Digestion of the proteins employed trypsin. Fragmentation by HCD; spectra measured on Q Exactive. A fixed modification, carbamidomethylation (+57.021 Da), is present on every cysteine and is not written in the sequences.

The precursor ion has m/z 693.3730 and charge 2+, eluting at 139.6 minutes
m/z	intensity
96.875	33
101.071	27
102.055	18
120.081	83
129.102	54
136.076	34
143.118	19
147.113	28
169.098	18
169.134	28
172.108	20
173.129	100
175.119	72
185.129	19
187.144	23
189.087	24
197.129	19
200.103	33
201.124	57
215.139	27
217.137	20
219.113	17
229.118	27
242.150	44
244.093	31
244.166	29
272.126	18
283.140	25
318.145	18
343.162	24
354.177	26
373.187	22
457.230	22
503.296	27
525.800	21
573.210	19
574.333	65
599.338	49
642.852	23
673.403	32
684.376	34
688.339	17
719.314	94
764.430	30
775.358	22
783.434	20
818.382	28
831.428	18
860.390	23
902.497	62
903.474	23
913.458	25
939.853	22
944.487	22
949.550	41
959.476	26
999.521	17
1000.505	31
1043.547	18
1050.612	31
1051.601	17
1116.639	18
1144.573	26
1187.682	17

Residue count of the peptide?
The peptide has 12 residues.

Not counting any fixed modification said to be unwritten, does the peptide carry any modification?
Negative.

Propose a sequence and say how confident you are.
TSFTGKDLLFTR (prob. 0.99)

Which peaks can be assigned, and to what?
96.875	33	?
101.071	27	?
102.055	18	?
120.081	83	imm(F)
129.102	54	?
136.076	34	?
143.118	19	?
147.113	28	?
169.098	18	?
169.134	28	?
172.108	20	?
173.129	100	?
175.119	72	y1
185.129	19	?
187.144	23	?
189.087	24	b2
197.129	19	?
200.103	33	?
201.124	57	?
215.139	27	?
217.137	20	?
219.113	17	?
229.118	27	?
242.150	44	?
244.093	31	?
244.166	29	?
272.126	18	?
283.140	25	?
318.145	18	b3-H2O
343.162	24	?
354.177	26	?
373.187	22	?
457.230	22	?
503.296	27	?
525.800	21	y9²⁺
573.210	19	?
574.333	65	?
599.338	49	y10²⁺
642.852	23	y11²⁺
673.403	32	?
684.376	34	precursor-H2O²⁺
688.339	17	?
719.314	94	?
764.430	30	y6
775.358	22	?
783.434	20	?
818.382	28	?
831.428	18	?
860.390	23	?
902.497	62	?
903.474	23	?
913.458	25	?
939.853	22	?
944.487	22	?
949.550	41	y8
959.476	26	?
999.521	17	?
1000.505	31	?
1043.547	18	?
1050.612	31	?
1051.601	17	?
1116.639	18	?
1144.573	26	?
1187.682	17	?

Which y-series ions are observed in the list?
y1, y6, y8, y9, y10 and y11.